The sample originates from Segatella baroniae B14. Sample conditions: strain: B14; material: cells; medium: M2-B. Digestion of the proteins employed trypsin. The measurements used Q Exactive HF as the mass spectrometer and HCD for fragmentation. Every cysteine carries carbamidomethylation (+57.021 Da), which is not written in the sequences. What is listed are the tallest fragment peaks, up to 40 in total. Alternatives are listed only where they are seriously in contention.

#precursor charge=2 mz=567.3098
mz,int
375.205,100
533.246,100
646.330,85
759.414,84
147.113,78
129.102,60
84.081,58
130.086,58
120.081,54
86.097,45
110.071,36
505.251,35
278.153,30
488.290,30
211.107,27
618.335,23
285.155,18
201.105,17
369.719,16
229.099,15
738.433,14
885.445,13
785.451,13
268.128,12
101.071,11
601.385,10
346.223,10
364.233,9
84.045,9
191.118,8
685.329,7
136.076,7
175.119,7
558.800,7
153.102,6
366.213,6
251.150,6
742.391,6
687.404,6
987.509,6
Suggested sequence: LN[Ammonia-loss]GQHILPMK (0.50) / LNGQ[Ammonia-loss]HILPMK (0.25)
Matched peaks, taking the likeliest candidate:
84.05: imm Q-NH3
84.08: imm K-NH3
86.10: imm L/I
101.07: imm Q
110.07: imm H
129.10: y1-H2O
130.09: y1-NH3
147.11: y1
201.11: internal PM-CO
211.11: b2
229.10: internal PM
251.15: internal HI
268.13: b3
278.15: y2
364.23: internal HIL
369.72: y6^2
375.21: y3
488.29: y4
505.25: a5
533.25: b5
558.80: precursor-NH3^2
618.34: a6
646.33: b6
738.43: y6
742.39: b7-NH3
759.41: b7
987.51: b9